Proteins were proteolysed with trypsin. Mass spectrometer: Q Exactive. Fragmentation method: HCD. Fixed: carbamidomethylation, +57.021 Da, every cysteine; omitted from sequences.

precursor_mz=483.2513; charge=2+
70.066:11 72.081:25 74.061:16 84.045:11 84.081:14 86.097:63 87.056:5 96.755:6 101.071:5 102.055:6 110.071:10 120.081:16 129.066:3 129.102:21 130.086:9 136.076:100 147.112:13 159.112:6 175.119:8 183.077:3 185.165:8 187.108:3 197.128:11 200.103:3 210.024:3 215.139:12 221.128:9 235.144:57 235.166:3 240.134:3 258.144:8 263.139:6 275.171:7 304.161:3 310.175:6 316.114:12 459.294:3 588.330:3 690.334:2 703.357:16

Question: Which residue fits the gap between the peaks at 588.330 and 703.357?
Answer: Difference 115.027, in line with aspartate (D) (residue mass 115.027).

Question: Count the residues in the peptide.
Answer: 8 amino acid residues.

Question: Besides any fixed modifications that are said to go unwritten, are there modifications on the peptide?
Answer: Modifications to report: none.

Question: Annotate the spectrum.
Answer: y1 +K (147.112), y2 +Q (275.171), y4 +AL (459.294), y5 +E (588.330), y6 +D (703.357), b2 +YV (263.139), y1-18 (129.102), y1-17 (130.086), y2-17 (258.144), a2 (235.144), DEA internal (316.114), Imm-V (72.081), Imm-E-18 (84.045), Imm-K-17 (84.081), Imm-L/I (86.097), Imm-Q (101.071), Imm-E (102.055), Imm-Y (136.076)

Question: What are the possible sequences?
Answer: YVDEALQK
Match confidence: near certain

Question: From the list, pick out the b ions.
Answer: b2.